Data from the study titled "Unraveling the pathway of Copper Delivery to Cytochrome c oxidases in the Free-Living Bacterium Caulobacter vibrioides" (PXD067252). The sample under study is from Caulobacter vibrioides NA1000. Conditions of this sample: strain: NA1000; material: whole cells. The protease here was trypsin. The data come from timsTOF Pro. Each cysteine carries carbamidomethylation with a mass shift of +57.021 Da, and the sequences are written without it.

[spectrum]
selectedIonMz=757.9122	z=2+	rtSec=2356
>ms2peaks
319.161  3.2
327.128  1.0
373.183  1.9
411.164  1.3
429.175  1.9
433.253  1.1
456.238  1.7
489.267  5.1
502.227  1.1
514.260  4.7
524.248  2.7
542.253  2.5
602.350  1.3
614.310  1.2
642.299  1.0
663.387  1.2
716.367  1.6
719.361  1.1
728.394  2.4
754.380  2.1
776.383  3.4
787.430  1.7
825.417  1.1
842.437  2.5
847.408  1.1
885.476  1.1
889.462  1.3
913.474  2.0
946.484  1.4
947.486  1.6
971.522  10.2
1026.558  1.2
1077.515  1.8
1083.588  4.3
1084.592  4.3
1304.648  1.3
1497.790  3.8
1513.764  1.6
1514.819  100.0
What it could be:
* RTDELLNALGLGDK - 90%
Formula: C64H111N19O23; Calculated mass: 1513.8100 Da; Mass error: -0.1 ppm; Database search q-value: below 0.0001; Observed mass: 1513.810 Da; Order not fixed by the main ion series: R1-D3, G12-K14
Peak labels:
319.16: y_3
373.18: b_3
489.27: y_5
502.23: b_4
602.35: y_6
728.39: b_6
787.43: y_8
825.42: b_7-NH3
842.44: b_7
885.48: a_8
913.47: b_8
1026.56: b_9
1083.59: b_10
1084.59: b_10 13C
1514.82: parent
Probable second peptide in the scan: IVLNMGIGEAVADSK/2 at m/z 758.91, with y_7 719.36, y_8 776.38, y_9 889.46, y_10 946.48, y_13 1304.65